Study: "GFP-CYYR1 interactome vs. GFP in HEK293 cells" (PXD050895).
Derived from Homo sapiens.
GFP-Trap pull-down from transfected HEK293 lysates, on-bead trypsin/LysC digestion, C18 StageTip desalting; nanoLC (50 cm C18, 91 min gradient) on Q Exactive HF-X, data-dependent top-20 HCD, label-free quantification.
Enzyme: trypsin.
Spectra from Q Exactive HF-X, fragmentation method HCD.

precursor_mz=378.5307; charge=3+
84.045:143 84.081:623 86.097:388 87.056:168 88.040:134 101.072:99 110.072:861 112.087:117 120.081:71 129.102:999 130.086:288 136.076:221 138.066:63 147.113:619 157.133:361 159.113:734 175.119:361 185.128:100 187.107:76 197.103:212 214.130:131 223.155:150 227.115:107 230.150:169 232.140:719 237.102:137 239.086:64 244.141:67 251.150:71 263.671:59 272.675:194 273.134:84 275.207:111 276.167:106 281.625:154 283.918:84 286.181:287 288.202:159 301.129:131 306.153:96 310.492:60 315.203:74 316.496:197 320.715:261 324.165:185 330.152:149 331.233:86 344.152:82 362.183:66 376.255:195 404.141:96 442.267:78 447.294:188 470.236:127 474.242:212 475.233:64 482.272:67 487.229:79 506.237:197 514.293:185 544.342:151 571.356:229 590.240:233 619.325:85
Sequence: SVHYCPATKK
Confidence in the match: very strong
Modified residues: none; Chemical formula: C50H80N14O14S; Calculated mass: 1132.5699 Da; Error: +0.3 ppm; Explained intensity: 50%; Backbone bonds with an ion: 8 of 9; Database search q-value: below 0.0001; Protein: DNA replication licensing factor MCM3 (MCM3, P25205); Taxon: Homo sapiens
Fragment assignments: 84.081 = immonium K-NH3; 110.072 = immonium H; 129.102 = y1-H2O; 130.086 = y1-NH3; 136.076 = immonium Y; 147.113 = y1; 159.113 = a2; 187.107 = b2; 263.671 = y5-H2O(2+); 272.675 = y5(2+); 275.207 = y2; 306.153 = b3-H2O; 316.496 = y8(3+); 324.165 = b3; 344.152 = b6(2+); 376.255 = y3; 404.141 = int. HYC; 447.294 = y4; 474.242 = y8(2+); 487.229 = b4; 544.342 = y5; 590.240 = b5